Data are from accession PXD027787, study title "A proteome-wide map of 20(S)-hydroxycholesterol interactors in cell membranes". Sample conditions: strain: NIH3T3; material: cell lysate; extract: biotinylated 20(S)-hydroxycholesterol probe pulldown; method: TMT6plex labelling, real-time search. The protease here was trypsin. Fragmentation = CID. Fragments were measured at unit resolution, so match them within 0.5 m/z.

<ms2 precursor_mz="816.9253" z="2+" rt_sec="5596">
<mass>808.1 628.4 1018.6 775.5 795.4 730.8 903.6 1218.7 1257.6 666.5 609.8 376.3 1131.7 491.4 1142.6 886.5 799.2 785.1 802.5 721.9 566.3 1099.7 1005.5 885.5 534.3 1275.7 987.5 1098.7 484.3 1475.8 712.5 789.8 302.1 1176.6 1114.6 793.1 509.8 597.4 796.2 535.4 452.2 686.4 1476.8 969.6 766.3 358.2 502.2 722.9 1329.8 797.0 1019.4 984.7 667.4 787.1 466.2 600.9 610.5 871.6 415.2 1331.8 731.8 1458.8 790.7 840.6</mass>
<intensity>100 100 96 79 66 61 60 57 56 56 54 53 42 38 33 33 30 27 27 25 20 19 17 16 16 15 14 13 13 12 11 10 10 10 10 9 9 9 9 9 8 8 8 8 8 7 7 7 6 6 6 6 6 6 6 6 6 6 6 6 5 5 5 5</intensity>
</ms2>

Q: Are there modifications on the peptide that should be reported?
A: Yes. What should be reported: a TMT 6/10/11-plex tag on K12.

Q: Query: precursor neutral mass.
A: In daltons, 1631.836, from (m/z − 1.00728) × 2.

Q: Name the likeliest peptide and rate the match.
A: TAELSLDQFHDK[TMT6plex], probability 99%

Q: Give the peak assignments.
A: 808.1 parent-H2O++, 628.4 y3, 1018.6 y6, 775.5 y4, 730.8 y10++, 903.6 y5, 1218.7 y8, 1257.6 b11, 666.5 y9++, 609.8 y8++, 376.3 y1, 1131.7 y7, 491.4 y2, 1142.6 b10, 886.5 y5-NH3, 721.9 y10-H2O++, 566.3 y7++, 1005.5 b9, 885.5 y5-H2O, 987.5 b9-H2O, 484.3 b5-H2O, 302.1 b3, 1114.6 y7-NH3 or a10, 509.8 y6++, 597.4 b6-H2O, 766.3 y11++, 502.2 b5, 1019.4 y6 isotope, 600.9 y8-H2O++, 415.2 b4, 1331.8 y9, 840.6 b8-H2O

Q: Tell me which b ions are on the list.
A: b3, b4, b5, b9, b10 and b11.

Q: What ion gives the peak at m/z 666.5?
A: mz=666.5; ion=y9++; description=the last 9 residues (LSLDQFHDK), charge 2+